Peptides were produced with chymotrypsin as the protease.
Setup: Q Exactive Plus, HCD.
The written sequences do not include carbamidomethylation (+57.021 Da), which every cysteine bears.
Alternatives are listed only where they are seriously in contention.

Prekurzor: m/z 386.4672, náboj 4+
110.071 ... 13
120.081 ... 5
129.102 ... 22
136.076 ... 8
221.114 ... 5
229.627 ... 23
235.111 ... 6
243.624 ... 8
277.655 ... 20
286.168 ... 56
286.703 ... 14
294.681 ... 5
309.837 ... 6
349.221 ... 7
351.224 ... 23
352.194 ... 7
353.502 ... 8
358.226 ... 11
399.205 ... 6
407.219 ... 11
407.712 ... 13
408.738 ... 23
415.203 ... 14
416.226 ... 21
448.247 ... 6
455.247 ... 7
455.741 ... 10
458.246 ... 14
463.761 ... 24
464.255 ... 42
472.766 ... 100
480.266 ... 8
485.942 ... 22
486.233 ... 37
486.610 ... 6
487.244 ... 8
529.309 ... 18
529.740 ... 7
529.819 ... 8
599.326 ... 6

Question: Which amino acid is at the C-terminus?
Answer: Leucine or isoleucine (L/I).

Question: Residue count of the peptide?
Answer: It has 13 residues.

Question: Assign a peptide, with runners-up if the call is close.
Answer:
* SGRNALQDEKRRL [0.99]

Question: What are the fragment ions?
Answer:
235.111	b5-NH3 2+
243.624	b5 2+
286.703	y4 2+
351.224	y5 2+
408.738	y6 2+
415.203	b4
463.761	y7-H2O 2+
464.255	y7-NH3 2+
472.766	y7 2+
485.942	y12 3+
529.309	y8 2+
599.326	b6

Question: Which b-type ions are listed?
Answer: b4, b5 and b6.